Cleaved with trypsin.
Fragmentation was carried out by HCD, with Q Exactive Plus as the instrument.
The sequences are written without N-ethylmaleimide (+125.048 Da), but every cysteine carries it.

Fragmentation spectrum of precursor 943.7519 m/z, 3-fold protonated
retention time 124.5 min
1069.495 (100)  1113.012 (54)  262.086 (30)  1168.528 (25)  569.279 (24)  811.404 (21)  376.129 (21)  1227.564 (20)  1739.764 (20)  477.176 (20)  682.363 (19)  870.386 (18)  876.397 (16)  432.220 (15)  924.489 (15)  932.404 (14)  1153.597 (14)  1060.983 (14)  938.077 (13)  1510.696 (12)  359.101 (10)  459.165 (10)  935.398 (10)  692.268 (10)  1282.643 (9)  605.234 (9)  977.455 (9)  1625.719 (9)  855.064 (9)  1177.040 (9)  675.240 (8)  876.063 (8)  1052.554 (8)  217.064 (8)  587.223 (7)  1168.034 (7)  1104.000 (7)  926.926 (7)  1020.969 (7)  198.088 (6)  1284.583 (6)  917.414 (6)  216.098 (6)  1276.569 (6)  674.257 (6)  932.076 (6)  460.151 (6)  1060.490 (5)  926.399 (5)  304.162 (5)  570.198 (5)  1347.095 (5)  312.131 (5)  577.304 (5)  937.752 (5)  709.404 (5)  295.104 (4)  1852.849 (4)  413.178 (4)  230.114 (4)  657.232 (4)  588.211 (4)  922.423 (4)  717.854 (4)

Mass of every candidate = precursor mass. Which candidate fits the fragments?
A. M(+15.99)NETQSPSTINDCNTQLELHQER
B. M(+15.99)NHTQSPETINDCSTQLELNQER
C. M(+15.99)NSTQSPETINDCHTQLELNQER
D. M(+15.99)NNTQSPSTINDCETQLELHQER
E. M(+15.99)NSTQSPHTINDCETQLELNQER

Result: D, M(+15.99)NNTQSPSTINDCETQLELHQER. Match counts for b and y ions: 11 for A, 4 for B, 4 for C, 28 for D and 5 for E.

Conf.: 99%
Assigned peaks: 1069.495 [y17(2+)]; 1113.012 [y18(2+)]; 262.086 [b2]; 1168.528 [y19-NH3(2+)]; 569.279 [y4]; 811.404 [y6]; 376.129 [b3]; 1227.564 [y20(2+)]; 1739.764 [y13]; 477.176 [b4]; 682.363 [y5]; 870.386 [y13(2+)]; 432.220 [y3]; 924.489 [y7]; 1153.597 [y9]; 1060.983 [y17-NH3(2+)]; 938.077 [precursor-NH3(3+)]; 1510.696 [y11]; 359.101 [b3-NH3]; 459.165 [b4-H2O]; 692.268 [b6]; 1282.643 [y10]; 605.234 [b5]; 977.455 [y15(2+)]; 1625.719 [y12]; 1177.040 [y19(2+)]; 675.240 [b6-NH3]; 1052.554 [y8]; 587.223 [b5-H2O]; 1168.034 [y19-H2O(2+)]; 1104.000 [y18-H2O(2+)]; 926.926 [y14(2+)]; 1020.969 [y16(2+)]; 198.088 [b2-CH4SO]; 1284.583 [y21(2+)]; 216.098 [NT internal]; 674.257 [b6-H2O]; 460.151 [b4-NH3]; 1060.490 [y17-H2O(2+)]; 304.162 [y2]; 312.131 [b3-CH4SO]; 577.304 [y9(2+)]; 937.752 [precursor-H2O(3+)]; 1852.849 [y14]; 413.178 [b4-CH4SO]; 230.114 [TQ internal]; 588.211 [b5-NH3]; 922.423 [precursor-CH4SO(3+)]